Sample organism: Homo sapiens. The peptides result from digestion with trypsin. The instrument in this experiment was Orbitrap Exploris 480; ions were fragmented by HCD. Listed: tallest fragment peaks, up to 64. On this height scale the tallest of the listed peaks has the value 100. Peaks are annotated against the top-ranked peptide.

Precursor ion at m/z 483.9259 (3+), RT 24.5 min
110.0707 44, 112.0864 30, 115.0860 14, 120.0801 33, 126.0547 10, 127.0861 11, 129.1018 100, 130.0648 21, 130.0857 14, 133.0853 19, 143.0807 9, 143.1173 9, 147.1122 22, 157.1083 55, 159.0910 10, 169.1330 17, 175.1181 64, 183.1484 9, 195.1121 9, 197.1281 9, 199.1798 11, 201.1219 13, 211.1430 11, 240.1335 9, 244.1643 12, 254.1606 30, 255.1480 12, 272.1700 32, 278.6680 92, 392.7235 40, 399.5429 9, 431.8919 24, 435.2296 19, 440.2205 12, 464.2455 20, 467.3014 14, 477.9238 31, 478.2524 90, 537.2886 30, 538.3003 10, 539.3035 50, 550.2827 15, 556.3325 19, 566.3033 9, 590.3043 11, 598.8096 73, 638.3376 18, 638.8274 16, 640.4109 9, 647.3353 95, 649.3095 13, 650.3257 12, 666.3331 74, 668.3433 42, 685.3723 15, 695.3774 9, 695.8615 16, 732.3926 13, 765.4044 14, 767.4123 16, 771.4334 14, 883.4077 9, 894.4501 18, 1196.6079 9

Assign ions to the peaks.
175.1181  y1
272.1700  y2
556.3325  y5
278.6680  y5++
685.3723  y6
392.7235  y7++
550.2827  y9++
1196.6079  y10
598.8096  y10++
399.5429  y10+++
647.3353  y11++
431.8919  y11+++
254.1606  b2
537.2886  b4
666.3331  b5
765.4044  b6
894.4501  b7
638.3376  b11++
157.1083  y1-H2O
255.1480  y2-NH3
539.3035  y5-NH3
668.3433  y6-NH3
767.4123  y7-NH3
638.8274  y11-NH3++
649.3095  b5-NH3
477.9238  p-H2O+++
478.2524  p-NH3+++
195.1121  internal-PP
112.0864  imm. R-NH3
159.0910  imm. W

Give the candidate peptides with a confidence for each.
RPPWEVEGARPR
Estimated probability: 99%